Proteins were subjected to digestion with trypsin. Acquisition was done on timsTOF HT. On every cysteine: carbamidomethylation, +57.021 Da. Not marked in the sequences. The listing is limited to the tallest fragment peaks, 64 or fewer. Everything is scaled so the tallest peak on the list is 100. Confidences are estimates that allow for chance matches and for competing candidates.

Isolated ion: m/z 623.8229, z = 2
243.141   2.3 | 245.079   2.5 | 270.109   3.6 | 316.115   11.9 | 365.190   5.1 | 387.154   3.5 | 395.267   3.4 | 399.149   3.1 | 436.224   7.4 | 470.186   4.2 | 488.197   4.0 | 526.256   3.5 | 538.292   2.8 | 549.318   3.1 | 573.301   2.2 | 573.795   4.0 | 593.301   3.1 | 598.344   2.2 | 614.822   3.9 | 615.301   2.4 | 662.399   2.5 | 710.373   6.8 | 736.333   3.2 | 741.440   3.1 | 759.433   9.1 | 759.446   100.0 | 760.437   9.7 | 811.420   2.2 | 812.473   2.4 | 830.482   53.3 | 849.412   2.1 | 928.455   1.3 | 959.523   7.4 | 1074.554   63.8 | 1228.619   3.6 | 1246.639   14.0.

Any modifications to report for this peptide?
Yes. To report: deamidation on N3.

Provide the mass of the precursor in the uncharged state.
Evaluating 2 × (m/z − 1.00728) gives 1245.631 Da.

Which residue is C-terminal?
Lysine [K].

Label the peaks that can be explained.
y7 759.446; y10 1074.554; y8 830.482; parent 1246.639; int. AN[+0.9840]E 316.115; y9 959.523; y4 436.224; y3 365.190; b5-H2O 470.186; b5 488.197; parent-H2O^2 614.822; b3-H2O 270.109; int. AN[+0.9840]EA 387.154; int. APLL 395.267; b4-H2O 399.149; y7-H2O 741.440; int. N[+0.9840]E 245.079; y6 662.399; parent-NH3^2 615.301; y8-H2O 812.473; b8 811.420; y11^2 573.301

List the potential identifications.
1. TAN[+0.9840]EAPLLAMSK, 99%

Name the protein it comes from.
Uncharacterized protein (A0A6M4B9T0, Pseudomonas phage), residues 293 to 304.

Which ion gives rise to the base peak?
m/z 759.446 represents y7, namely the last 7 residues (PLLAMSK), charge 1+.

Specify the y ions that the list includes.
y3, y4, y6, y7, y8, y9, y10 and y11.